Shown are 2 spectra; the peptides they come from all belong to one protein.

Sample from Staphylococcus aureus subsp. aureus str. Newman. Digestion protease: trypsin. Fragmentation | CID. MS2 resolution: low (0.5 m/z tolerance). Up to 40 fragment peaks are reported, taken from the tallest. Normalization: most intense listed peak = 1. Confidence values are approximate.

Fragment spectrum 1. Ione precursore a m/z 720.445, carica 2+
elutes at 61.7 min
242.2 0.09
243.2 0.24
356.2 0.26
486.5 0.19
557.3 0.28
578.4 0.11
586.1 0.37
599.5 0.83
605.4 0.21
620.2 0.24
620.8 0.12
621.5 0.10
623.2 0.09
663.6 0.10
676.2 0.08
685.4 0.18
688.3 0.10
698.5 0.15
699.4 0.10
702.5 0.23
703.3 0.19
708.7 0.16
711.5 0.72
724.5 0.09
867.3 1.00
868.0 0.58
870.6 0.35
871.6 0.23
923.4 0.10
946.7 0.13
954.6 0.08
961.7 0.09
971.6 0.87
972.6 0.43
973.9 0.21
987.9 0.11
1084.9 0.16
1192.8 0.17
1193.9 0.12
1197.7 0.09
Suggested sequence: LELITGQKPLVTK 0.99
Labelled peaks: y9 (971.6); y11++ (599.5); parent-H2O++ (711.5); y9 isotope (972.6); y8 (870.6); y5 (557.3); b3 (356.2); b2 (243.2); y8 isotope (871.6); y9++ (486.5); y6 (685.4); b11 (1192.8); b11 isotope (1193.9); y11 (1197.7); y9-NH3 (954.6)

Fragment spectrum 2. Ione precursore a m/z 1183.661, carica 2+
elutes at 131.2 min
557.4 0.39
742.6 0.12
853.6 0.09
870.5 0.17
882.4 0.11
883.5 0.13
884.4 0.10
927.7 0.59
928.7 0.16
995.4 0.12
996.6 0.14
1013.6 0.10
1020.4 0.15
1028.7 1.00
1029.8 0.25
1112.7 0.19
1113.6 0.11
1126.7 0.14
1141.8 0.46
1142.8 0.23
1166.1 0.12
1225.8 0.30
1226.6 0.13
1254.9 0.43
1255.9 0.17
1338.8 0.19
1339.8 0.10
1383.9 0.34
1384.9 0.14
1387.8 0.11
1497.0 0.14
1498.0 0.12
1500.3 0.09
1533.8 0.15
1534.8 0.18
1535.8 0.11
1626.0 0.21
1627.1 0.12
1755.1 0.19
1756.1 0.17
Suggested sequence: VLDNAVEELELITGQK[Carbamidomethyl]PLVTK 0.85
Labelled peaks: y9 (1028.7); y8 (927.7); y10 (1141.8); y11 (1254.9); y5 (557.4); y12 (1383.9); b11 (1225.8); y9 isotope (1029.8); y10 isotope (1142.8); y14 (1626.0); b10 (1112.7); y15 (1755.1); b12 (1338.8); y11 isotope (1255.9); b8 (870.5); y15 isotope (1756.1); y8 isotope (928.7); y18++ (1020.4); y13 (1497.0); y12 isotope (1384.9); b11 isotope (1226.6); y6 (742.6); y14 isotope (1627.1); y13 isotope (1498.0); b10 isotope (1113.6); b12 isotope (1339.8); b8-NH3 or y7-NH3 (853.6)

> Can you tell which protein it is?
Large ribosomal subunit protein uL5 (rplE, A6QJ80).

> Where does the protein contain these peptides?
VLDNAVEELELITGQKPLVTK (49-69), LELITGQKPLVTK (57-69).

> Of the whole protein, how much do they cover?
21 of 179 residues (12%).